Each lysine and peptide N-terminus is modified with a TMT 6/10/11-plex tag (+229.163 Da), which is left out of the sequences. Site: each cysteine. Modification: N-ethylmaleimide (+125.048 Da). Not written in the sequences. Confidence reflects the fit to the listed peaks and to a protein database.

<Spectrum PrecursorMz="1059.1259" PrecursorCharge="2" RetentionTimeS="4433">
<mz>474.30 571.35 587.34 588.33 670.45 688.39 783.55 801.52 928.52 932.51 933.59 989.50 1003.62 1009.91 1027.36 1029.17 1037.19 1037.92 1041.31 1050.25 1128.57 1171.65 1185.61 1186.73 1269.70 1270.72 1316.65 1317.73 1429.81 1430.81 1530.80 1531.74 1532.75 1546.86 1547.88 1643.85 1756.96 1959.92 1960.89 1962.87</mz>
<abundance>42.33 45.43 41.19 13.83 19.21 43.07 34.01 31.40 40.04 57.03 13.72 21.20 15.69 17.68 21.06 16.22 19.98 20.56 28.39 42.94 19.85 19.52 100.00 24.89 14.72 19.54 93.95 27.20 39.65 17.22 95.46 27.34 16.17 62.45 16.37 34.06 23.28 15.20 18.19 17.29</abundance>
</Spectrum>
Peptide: MLITIMGTVKPNANR, probability 99%
Molecular formula: C87[13C]8H167N23[15N]2O24S2
Calculated mass: 2116.2266 Da
Error: +5.0 ppm
Intensity explained: 81%
Bond coverage: 9 of 14
Protein: Galectin-3 (Lgals3, P16110)
Peak assignments: y5 = 571.35 | y6 = 928.52 | y8 = 1128.57 | y9 = 1185.61 | y10 = 1316.65 | y11 = 1429.81 | y12 = 1530.80 | y13 = 1643.85 | y14 = 1756.96 | b3 = 587.34 | b4 = 688.39 | b5 = 801.52 | b6 = 932.51 | b7 = 989.50 | b10 = 1546.86 | b4-H2O = 670.45 | b5-H2O = 783.55 | b9-H2O = 1171.65 | b2 or y4 = 474.30 | precursor-H2O^2 = 1050.25 | b3 iso1 = 588.33 | b6 iso1 = 933.59 | y9 iso1 = 1186.73 | y10 iso1 = 1317.73 | y11 iso1 = 1430.81 | y12 iso1 = 1531.74 | b10 iso1 = 1547.88

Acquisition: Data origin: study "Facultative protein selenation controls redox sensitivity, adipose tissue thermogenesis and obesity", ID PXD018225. This one is from Mus musculus. Enzyme used for proteolysis: trypsin. The spectra come from LTQ Orbitrap Velos, and fragmentation was by CID. MS2 resolution: low (0.5 m/z tolerance).